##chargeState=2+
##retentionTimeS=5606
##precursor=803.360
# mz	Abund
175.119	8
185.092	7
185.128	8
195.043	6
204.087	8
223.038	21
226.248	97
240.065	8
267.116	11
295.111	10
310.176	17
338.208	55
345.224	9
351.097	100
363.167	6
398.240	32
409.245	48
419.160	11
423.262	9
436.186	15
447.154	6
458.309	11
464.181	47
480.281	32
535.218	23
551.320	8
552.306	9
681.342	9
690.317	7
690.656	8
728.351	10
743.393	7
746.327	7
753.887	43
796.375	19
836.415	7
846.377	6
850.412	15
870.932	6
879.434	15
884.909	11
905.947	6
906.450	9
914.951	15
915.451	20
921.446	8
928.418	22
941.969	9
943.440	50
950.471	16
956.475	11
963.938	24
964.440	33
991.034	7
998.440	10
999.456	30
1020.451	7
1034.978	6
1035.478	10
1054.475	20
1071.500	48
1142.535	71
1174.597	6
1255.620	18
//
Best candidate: C(+47.98)AQLAQFDEELYK (probable)
Modified residues: trioxidation on C1 | Molecular formula: C69H104N16O26S | Calculated mass: 1604.7028 Da | Cleavages seen: 10 of 12 | Neutral mass: 1604.705 Da | Residues whose order the peaks leave open: C1-A2, Y12-K13
Fragment annotation: 310.176 -> y2 | 423.262 -> y3 | 552.306 -> y4 | 681.342 -> y5 | 796.375 -> y6 | 943.440 -> y7 | 1071.500 -> y8 | 1142.535 -> y9 | 1255.620 -> y10 | 223.038 -> b2 | 351.097 -> b3 | 464.181 -> b4 | 535.218 -> b5 | 1054.475 -> y8-NH3 | 447.154 -> b4-NH3 | 195.043 -> a2 | 436.186 -> a4

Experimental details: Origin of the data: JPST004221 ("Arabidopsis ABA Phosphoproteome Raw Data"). Sample species: Arabidopsis thaliana. The sample: strain: Col-0; genotype: wild type; material: root; treatment: abscisic acid (ABA); dose: 50 µM; time: 0 min; extract: phosphopeptide enrichment (HAMMOC). The digestion used trypsin. Mass spectrometer: Q Exactive. Fragmentation method: HCD.